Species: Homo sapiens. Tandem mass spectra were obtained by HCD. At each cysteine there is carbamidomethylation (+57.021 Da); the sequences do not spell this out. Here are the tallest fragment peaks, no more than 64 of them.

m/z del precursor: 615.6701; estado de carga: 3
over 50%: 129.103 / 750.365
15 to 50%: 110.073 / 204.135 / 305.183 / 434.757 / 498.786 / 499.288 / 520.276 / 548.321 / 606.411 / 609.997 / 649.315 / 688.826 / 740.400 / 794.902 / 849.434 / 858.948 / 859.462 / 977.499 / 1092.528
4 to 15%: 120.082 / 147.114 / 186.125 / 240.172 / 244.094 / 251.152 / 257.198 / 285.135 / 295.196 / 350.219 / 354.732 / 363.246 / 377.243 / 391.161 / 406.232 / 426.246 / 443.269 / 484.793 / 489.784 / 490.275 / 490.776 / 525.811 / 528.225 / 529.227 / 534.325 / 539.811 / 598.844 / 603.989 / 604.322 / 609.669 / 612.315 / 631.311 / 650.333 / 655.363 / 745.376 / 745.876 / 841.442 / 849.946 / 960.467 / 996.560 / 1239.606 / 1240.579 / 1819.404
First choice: KKVLHFDQVTENTTGK (confidence 99%)
Molecular formula: C81H133N23O26
Calculated mass: 1843.9792 Da
Mass error: +5.0 ppm
Matched intensity: 82%
From protein: Serpin B3 (SERPINB3, P29508)
Fragment matches:
ion	m/z
imm H	110.073
imm F	120.082
b2^2	129.103
y1	147.114
y2-18	186.125
y2	204.135
b2-17	240.172
internal DQ	244.094
internal LH	251.152
b2	257.198
internal HF	285.135
b5-17^2	295.196
y3	305.183
internal VLH	350.219
b6^2	377.243
internal FDQ	391.161
y4	406.232
b7-17^2	426.246
b7^2	434.757
b8-18^2	489.784
b8-17^2	490.275
b8^2	498.786
b8^2 isotope	499.288
y5	520.276
internal HFDQ	528.225
b9-17^2	539.811
b9^2	548.321
b10^2	598.844
b5	606.411
prec-18^3	609.669
prec-17^3	609.997
y6-18	631.311
y6	649.315
y12^2	688.826
y13^2	745.376
y13^2 isotope	745.876
y7	750.365
y14^2	794.902
b15-17^2	841.442
y8	849.434
b15^2	849.946
y15^2	858.948
y9-17	960.467
y9	977.499
b8	996.560
y10	1092.528